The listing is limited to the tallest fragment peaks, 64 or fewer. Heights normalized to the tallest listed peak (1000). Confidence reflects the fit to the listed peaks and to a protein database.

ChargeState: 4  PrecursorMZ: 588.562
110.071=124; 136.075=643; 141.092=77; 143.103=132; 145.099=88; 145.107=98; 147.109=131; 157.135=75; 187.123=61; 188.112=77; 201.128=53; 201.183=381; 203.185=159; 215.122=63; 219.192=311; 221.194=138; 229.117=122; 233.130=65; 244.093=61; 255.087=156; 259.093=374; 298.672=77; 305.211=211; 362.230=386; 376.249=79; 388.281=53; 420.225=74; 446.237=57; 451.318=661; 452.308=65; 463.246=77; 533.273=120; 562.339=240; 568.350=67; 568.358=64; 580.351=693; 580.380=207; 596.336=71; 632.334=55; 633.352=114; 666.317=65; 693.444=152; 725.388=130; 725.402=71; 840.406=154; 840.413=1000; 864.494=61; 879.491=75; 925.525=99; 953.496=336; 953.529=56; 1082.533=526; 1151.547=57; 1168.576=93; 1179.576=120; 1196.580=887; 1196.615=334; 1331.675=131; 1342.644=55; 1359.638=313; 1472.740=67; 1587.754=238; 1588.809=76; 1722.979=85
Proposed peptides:
1. [iTRAQ8plex]-GPHEDLENYLDAIEK[iTRAQ8plex] [0.99]
Modified residues: an iTRAQ 8-plex tag on the N-terminus and an iTRAQ 8-plex tag on K15
Chemical formula: C90[13C]14H163N25[15N]2O34
Monoisotopic mass: 2350.2266 Da
Bond coverage: 13 of 14
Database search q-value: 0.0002
Neutral mass: 2350.219 Da
Annotation: 110.071 -> immonium H | 136.075 -> immonium Y | 229.117 -> internal-DL | 244.093 -> internal-EN | 298.672 -> b3++ | 305.211 -> tag ion | 362.230 -> b1 | 451.318 -> y1 | 562.339 -> y2-H2O | 568.350 -> a3 | 580.351 -> y2 | 596.336 -> b3 | 693.444 -> y3 | 725.388 -> b4 | 840.413 -> b5 | 953.496 -> b6 | 1082.533 -> b7 | 1179.576 -> b8-NH3 | 1196.580 -> b8 | 1342.644 -> b9-NH3 | 1359.638 -> b9 | 1472.740 -> b10 | 1587.754 -> b11

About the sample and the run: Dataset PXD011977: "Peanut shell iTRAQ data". Sample from Arachis hypogaea. Conditions of this sample: run type: fraction series; material: shell; extract: high-pH reversed-phase peptide fraction; itraq channels: mixed treatment conditions. The protease here was trypsin. What were the spectra measured on? TripleTOF 5600.